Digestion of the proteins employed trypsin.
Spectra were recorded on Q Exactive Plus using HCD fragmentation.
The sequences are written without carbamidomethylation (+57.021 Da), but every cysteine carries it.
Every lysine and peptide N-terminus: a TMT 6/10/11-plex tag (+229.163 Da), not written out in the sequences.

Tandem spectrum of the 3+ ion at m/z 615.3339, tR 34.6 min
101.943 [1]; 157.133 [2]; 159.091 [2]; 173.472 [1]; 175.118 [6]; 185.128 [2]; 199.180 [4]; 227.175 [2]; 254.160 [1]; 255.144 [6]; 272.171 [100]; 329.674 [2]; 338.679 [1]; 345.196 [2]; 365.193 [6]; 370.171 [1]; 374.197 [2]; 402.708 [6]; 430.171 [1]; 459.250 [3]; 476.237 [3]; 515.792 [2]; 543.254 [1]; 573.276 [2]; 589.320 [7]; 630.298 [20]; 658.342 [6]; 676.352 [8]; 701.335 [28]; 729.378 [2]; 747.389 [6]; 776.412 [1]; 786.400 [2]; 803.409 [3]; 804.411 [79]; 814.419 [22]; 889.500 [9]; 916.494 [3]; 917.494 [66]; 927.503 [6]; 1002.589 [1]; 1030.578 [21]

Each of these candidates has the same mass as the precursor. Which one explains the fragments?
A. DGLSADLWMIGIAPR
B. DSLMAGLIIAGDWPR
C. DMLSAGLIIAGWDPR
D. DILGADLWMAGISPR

C, i.e. DMLSAGLIIAGWDPR.

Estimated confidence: 99%
Matched peaks:
y1: 175.118
y2: 272.171
y4: 573.276
y5: 630.298
y6: 701.335
y7: 814.419
y8: 927.503
b1: 345.196
b2: 476.237
b3: 589.320
b4: 676.352
b5: 747.389
b6: 804.411
b7: 917.494
b8: 1030.578
y2-H2O: 254.160
y2-NH3: 255.144
y3-NH3: 370.171
b4-H2O: 658.342
b5-H2O: 729.378
b6-H2O: 786.400
a6: 776.412
a7: 889.500
a8: 1002.589
IA-CO internal: 157.133
IA internal: 185.128
LI-CO internal: 199.180
LI internal: 227.175
AGWD internal: 430.171
imm(W): 159.091